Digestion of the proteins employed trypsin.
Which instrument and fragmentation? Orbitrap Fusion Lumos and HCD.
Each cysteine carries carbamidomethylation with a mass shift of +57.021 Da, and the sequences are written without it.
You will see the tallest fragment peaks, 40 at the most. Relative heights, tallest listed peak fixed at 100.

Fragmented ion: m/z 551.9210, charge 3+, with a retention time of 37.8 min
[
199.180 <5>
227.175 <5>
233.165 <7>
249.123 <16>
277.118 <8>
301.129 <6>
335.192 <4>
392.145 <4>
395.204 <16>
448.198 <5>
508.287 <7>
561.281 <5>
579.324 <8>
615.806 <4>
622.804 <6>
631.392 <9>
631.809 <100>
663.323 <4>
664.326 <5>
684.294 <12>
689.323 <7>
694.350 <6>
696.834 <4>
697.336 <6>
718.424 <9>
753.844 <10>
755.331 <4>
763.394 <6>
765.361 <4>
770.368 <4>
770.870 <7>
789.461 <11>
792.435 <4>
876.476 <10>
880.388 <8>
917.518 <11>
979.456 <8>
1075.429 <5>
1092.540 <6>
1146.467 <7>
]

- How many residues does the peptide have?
  14 residues in total.

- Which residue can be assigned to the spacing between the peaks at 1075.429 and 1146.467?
  The difference is 71.038, which corresponds to alanine (A), residue mass 71.037.

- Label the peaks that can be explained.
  [(249.123, "a2"), (277.118, "b2"), (392.145, "b3"), (395.204, "y3"), (508.287, "y4"), (579.324, "y5"), (622.804, "y11-H2O(2+)"), (631.809, "y11(2+)"), (684.294, "int. PRDAED"), (689.323, "y12(2+)"), (694.350, "y6"), (753.844, "y13(2+)"), (1075.429, "b9"), (1146.467, "b10")]

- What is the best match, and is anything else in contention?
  {"FEDPRDAEDAIYGR": "confident"}
Probably co-isolated: LFYHIVDSDEVSTK, charge 3, m/z 551.61; its peaks: y3 335.192, b4 561.281, y7 765.361, y8 880.388, y9 979.456, y10 1092.540